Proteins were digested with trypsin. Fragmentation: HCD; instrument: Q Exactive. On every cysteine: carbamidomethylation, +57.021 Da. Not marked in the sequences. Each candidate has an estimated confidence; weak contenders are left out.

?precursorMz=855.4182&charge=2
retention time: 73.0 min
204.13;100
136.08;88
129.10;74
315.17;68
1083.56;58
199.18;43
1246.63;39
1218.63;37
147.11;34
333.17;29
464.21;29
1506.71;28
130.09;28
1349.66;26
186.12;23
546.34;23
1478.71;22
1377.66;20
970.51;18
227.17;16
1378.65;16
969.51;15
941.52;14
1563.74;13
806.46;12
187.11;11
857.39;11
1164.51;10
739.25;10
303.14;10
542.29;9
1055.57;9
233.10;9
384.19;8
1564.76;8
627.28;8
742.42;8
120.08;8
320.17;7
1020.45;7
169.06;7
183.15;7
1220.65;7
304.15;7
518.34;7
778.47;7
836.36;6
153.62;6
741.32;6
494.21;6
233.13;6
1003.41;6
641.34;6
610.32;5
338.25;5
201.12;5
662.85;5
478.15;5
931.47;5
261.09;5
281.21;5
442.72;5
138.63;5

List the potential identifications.
LIYRPYYNYMEGK, 99%

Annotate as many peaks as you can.
147.11 -> y1 | 204.13 -> y2 | 333.17 -> y3 | 464.21 -> y4 | 627.28 -> y5 | 741.32 -> y6 | 1164.51 -> y9 | 227.17 -> b2 | 546.34 -> b4 | 806.46 -> b6 | 969.51 -> b7 | 1083.56 -> b8 | 542.29 -> b8^2+ | 1246.63 -> b9 | 1377.66 -> b10 | 1506.71 -> b11 | 1563.74 -> b12 | 129.10 -> y1-18 | 130.09 -> y1-17 | 186.12 -> y2-18 | 187.11 -> y2-17 | 315.17 -> y3-18 | 199.18 -> a2 | 518.34 -> a4 | 1055.57 -> a8 | 1218.63 -> a9 | 1478.71 -> a11 | 233.10 -> internal-ME-28 | 261.09 -> internal-ME | 320.17 -> internal-YR | 136.08 -> immonium Y | 970.51 -> b7 isotope

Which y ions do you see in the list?
y1, y2, y3, y4, y5, y6 and y9.

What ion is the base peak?
Peak at m/z 204.13, assigned y2: the last 2 residues (GK), charge 1+.

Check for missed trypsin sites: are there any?
There are none.

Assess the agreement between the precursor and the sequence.
The m/z calculates to 855.4214, so the error is -3.8 ppm.